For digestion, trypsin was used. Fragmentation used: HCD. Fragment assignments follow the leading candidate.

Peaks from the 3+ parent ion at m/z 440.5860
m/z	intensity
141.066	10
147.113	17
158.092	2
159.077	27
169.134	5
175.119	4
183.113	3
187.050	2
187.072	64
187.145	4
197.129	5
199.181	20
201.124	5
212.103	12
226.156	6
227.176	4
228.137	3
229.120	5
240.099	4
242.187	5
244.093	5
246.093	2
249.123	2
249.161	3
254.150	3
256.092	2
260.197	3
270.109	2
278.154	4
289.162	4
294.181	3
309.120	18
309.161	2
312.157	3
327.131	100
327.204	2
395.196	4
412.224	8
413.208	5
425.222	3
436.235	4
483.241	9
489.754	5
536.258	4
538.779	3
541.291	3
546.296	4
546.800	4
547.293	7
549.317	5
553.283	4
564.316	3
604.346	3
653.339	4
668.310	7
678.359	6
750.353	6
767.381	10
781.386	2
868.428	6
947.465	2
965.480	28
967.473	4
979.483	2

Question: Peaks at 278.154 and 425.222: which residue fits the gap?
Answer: The gap equals 147.068 and corresponds to phenylalanine (F), which has a residue mass of 147.068.

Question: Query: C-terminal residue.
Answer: Lysine, i.e. K.

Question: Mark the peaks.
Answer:
y1 +K 147.113
y2 +M 278.154
y3 +F 425.222
y4 +Q 553.283
y5 +D 668.310
y7 +SL 868.428
y8 +P 965.480
y8²⁺ 483.241
y9²⁺ +K 547.293
b2 +II 227.176
y4-NH3 536.258
y8-H2O 947.465
y9-NH3²⁺ 538.779
b3-H2O²⁺ 169.134
a2 199.181

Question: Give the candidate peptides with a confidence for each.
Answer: IIKPSLDQFMK (99%)

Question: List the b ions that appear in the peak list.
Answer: b2.

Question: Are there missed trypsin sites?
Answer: The peptide contains none.

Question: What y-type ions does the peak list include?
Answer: y1, y2, y3, y4, y5, y7, y8 and y9.

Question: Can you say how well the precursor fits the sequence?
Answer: m/z calculated: 440.5846. Resulting error: +3.2 ppm.